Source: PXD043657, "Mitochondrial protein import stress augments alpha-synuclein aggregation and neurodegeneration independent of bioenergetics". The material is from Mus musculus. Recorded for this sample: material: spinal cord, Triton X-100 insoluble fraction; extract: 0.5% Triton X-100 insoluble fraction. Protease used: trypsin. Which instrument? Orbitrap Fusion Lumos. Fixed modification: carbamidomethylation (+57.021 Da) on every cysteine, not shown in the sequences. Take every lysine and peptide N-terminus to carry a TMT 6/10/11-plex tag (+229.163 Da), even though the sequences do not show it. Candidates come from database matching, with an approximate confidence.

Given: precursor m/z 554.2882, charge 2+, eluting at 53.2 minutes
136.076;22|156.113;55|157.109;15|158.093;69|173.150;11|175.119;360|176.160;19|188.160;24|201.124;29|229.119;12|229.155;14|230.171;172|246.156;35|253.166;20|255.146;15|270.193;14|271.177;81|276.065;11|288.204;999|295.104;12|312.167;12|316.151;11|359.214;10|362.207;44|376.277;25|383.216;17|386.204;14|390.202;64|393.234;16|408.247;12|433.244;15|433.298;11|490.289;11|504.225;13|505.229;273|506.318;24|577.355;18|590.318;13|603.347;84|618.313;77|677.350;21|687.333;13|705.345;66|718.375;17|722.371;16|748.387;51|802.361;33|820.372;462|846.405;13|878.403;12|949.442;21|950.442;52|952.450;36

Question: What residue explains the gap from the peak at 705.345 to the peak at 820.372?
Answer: With a residue mass of 115.027, aspartate (D) matches the gap of 115.027.

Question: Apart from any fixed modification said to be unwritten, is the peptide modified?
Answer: No modification to report.

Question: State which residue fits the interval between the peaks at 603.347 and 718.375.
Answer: With a residue mass of 115.027, aspartate (D) matches the gap of 115.028.

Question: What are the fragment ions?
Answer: 175.119 y1; 288.204 y2; 603.347 y5; 718.375 y6; 390.202 b1; 505.229 b2; 618.313 b3; 705.345 b4; 820.372 b5; 157.109 y1-18; 158.093 y1-17; 270.193 y2-18; 271.177 y2-17; 386.204 y3-17; 687.333 b4-18; 802.361 b5-18; 362.207 a1; 590.318 a3; 677.350 a4; 201.124 int(LS); 229.119 int(DL); 316.151 int(DLS); 230.171 intact tag

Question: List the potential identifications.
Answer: CDLSDIR (very strong, 99%)